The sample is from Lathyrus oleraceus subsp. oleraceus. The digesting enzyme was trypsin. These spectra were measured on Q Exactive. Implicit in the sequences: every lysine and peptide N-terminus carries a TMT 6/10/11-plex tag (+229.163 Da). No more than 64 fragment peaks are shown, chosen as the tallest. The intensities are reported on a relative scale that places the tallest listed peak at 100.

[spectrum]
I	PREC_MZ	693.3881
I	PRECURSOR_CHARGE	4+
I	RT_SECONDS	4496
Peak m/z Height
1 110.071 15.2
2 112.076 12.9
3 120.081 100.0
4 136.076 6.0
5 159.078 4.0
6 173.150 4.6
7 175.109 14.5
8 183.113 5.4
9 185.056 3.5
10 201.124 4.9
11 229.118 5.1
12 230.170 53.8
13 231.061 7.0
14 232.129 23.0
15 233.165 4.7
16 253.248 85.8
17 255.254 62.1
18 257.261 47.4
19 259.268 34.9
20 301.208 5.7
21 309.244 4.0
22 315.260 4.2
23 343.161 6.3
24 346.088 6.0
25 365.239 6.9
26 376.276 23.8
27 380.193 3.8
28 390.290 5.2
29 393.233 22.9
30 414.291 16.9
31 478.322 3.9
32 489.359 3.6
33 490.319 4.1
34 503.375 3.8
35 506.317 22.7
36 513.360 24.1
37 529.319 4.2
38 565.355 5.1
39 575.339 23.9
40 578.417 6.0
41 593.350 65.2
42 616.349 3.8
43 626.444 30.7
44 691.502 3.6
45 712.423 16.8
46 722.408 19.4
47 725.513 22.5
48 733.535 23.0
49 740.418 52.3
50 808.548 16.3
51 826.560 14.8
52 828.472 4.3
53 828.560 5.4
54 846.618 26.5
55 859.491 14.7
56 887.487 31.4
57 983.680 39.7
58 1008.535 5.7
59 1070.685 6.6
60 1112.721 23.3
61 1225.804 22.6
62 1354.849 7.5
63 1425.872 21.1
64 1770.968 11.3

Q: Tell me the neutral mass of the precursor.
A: Evaluating 4 × (m/z − 1.00728) gives 2769.523 Da.

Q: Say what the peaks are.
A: 376.276 is y1, 733.535 is y2, 846.618 is y3, 983.680 is y4, 1112.721 is y5, 1225.804 is y6, 1354.849 is y7, 1425.872 is y8, 828.472 is y10(2+), 1770.968 is y11, 393.233 is b1, 506.317 is b2, 593.350 is b3, 740.418 is b4, 887.487 is b5, 575.339 is b3-18, 722.408 is b4-18, 365.239 is a1, 478.322 is a2, 565.355 is a3, 712.423 is a4, 859.491 is a5, 183.113 is internal-LS-18, 201.124 is internal-LS, 229.118 is internal-LD, 231.061 is internal-DD, 346.088 is internal-DDD, 380.193 is internal-LEH, 110.071 is immonium H, 120.081 is immonium F, 136.076 is immonium Y, 230.170 is intact tag

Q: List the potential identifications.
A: YLSFFLDDDAELEHIKK
Reliability: 0.99
Alternatives: nothing close

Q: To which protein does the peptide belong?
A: Tryptophan--tRNA ligase, cytoplasmic (KIW84_046313, A0A9D4XMT4, Pisum sativum), residues 332 to 348.

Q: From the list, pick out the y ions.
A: y1, y2, y3, y4, y5, y6, y7, y8, y10 and y11.

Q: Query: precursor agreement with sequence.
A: By calculation the m/z is 693.3872, which means an error of +1.3 ppm.